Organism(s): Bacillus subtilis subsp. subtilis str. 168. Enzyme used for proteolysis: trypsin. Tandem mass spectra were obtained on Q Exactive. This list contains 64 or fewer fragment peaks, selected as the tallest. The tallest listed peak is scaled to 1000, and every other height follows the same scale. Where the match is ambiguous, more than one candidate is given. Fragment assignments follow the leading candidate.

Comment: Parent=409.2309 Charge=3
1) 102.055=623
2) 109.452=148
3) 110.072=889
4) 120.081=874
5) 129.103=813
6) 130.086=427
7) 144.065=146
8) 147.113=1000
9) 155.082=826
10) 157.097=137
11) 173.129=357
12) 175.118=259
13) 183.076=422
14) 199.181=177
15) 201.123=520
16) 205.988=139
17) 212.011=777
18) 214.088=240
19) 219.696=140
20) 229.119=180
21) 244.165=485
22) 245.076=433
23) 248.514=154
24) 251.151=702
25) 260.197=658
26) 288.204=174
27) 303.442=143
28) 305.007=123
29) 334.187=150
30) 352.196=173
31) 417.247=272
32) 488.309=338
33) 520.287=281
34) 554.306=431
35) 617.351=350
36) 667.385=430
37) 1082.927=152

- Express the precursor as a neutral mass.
  The value is 1224.671 Da, the product of (m/z − 1.00728) and 3.

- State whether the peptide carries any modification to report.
  No, nothing to report.

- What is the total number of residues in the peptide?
  Residues: 11.

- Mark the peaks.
  immonium E: 102.055
immonium H: 110.072
y1-H2O: 129.103
y1-NH3: 130.086
y1: 147.113
b2: 251.151
y2: 260.197
b3-H2O: 334.187
b3: 352.196
y4: 488.309
b5-H2O: 520.287
y5: 617.351

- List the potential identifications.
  {"LHTVSAEDLLK": "confident, 99%"}

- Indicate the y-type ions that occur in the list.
  y1, y2, y4 and y5.

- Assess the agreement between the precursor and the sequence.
  The theoretical value, m/z 409.2311, yields a relative error of -0.4 ppm.